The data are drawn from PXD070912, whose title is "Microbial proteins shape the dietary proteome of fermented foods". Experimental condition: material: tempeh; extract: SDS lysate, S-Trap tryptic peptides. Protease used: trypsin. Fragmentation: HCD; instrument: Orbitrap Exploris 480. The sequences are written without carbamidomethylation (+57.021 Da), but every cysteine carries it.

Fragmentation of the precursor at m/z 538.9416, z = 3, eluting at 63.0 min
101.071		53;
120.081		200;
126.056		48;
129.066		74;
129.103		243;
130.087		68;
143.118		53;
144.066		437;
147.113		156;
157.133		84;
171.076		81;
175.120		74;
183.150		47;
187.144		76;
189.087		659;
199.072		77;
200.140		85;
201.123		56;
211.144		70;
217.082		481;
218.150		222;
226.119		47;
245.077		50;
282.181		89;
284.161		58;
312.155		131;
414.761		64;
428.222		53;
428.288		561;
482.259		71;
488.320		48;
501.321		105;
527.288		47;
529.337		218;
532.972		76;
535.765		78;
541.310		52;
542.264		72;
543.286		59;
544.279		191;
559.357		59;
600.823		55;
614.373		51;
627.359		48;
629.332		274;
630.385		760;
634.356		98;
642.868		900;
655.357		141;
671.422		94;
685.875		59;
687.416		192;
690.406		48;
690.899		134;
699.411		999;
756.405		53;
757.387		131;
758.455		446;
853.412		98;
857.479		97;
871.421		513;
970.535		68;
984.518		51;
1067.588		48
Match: EDIGIQIDDDGIRR (likely, 80%); else another sequence or form (unlikely, 20%)
Fragment ions:
101.071		53 = imm Q;
120.081		200 = none;
126.056		48 = none;
129.066		74 = none;
129.103		243 = none;
130.087		68 = none;
143.118		53 = none;
144.066		437 = none;
147.113		156 = none;
157.133		84 = none;
171.076		81 = none;
175.120		74 = y1;
183.150		47 = none;
187.144		76 = none;
189.087		659 = none;
199.072		77 = none;
200.140		85 = none;
201.123		56 = none;
211.144		70 = none;
217.082		481 = a2;
218.150		222 = none;
226.119		47 = none;
245.077		50 = b2;
282.181		89 = none;
284.161		58 = none;
312.155		131 = none;
414.761		64 = none;
428.222		53 = none;
428.288		561 = none;
482.259		71 = none;
488.320		48 = none;
501.321		105 = y4;
527.288		47 = none;
529.337		218 = none;
532.972		76 = none;
535.765		78 = y9-17^2;
541.310		52 = none;
542.264		72 = none;
543.286		59 = none;
544.279		191 = y9^2;
559.357		59 = none;
600.823		55 = y10^2;
614.373		51 = none;
627.359		48 = none;
629.332		274 = y11^2;
630.385		760 = none;
634.356		98 = none;
642.868		900 = none;
655.357		141 = none;
671.422		94 = none;
685.875		59 = y12^2;
687.416		192 = none;
690.406		48 = none;
690.899		134 = none;
699.411		999 = none;
756.405		53 = none;
757.387		131 = none;
758.455		446 = none;
853.412		98 = none;
857.479		97 = none;
871.421		513 = none;
970.535		68 = none;
984.518		51 = none;
1067.588		48 = none